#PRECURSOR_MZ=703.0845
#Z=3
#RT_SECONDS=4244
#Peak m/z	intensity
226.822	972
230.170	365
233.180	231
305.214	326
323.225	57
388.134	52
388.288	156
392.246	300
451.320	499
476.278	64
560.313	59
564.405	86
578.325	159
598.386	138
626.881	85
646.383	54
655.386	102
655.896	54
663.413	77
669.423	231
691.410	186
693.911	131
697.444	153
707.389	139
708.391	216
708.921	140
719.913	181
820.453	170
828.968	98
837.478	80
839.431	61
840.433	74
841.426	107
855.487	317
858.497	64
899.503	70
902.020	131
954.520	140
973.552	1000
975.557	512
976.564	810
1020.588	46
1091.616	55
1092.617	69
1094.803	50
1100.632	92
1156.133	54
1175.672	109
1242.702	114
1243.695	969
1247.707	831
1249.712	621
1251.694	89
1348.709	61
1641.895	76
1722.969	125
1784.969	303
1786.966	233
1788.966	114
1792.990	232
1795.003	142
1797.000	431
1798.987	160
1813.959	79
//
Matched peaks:
451.320 → y1
598.386 → y2
669.423 → y3
855.487 → y5
708.921 → y7++
858.497 → y9++
392.246 → b1
578.325 → b2
691.410 → b3
820.453 → b4
626.881 → b5++
655.386 → b6++
719.913 → b7++
828.968 → b9++
837.478 → y5-H2O
560.313 → b2-H2O
646.383 → b6-H2O++
663.413 → a3
305.214 → tag ion
Candidate peptides: {"[+304.2071]-SWIEK[+304.2071]GEAFK[+304.2071]": 0.99}
PTMs: a TMTpro tag on the N-terminus, a TMTpro tag on K5 and a TMTpro tag on K10; Error: +1.0 ppm; Explained intensity: 23%; Cleavages seen: 9 of 9; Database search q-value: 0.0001; From protein: Uncharacterized protein (Bd2211, Q6ML12); Residues: 135-144; Residues the ladder does not order: none

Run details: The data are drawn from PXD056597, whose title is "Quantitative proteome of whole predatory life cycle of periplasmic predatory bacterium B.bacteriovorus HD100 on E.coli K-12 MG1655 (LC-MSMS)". The sample under study is from Bdellovibrio bacteriovorus HD100. Sample conditions: strain: HD100 and K-12 MG1655; material: cell pellet; genotype: wild type; medium: Ca/HEPES buffer. Proteolysis: trypsin. Instrument for these spectra: Orbitrap Fusion Lumos.